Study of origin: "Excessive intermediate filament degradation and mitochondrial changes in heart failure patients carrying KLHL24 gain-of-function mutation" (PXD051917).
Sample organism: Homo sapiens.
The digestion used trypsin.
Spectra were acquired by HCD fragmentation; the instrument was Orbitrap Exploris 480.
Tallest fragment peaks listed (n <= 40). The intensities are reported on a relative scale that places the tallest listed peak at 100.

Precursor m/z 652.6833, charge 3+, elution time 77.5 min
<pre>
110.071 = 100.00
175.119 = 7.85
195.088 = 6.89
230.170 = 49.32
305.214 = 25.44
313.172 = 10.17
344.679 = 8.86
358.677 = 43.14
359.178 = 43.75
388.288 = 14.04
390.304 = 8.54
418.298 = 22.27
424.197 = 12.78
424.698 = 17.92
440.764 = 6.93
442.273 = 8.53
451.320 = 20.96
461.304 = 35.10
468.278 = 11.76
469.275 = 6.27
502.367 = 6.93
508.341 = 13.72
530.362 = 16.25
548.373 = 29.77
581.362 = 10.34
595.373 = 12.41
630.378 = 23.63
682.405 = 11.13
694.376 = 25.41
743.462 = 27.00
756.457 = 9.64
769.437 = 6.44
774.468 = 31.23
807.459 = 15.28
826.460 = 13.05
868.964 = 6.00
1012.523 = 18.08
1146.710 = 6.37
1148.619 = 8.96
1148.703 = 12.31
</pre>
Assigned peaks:
451.320 → y1
508.341 → y2
595.373 → y3
682.405 → y4
769.437 → y5
826.460 → y6
1012.523 → y8
418.298 → b1
694.376 → b3
807.459 → b4
630.378 → b3-CH4SO
743.462 → b4-CH4SO
390.304 → a1
110.071 → immonium H
305.214 → whole tag
Likeliest peptide: (+304.21)-LM(+15.99)ELHGEGSSSGK(+304.21) (99%)
Formula: C70[13C]14H140N18[15N]4O28S
Monoisotopic mass: 1955.0279 Da
Intensity explained: 45%
Bond coverage: 10 of 12
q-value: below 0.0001
From protein: Small ribosomal subunit protein eS1 (RPS3A, P61247)
Organism: Homo sapiens
Precursor neutral mass: 1955.028 Da
Order not fixed by the main ion series: M2-E3, G6-E7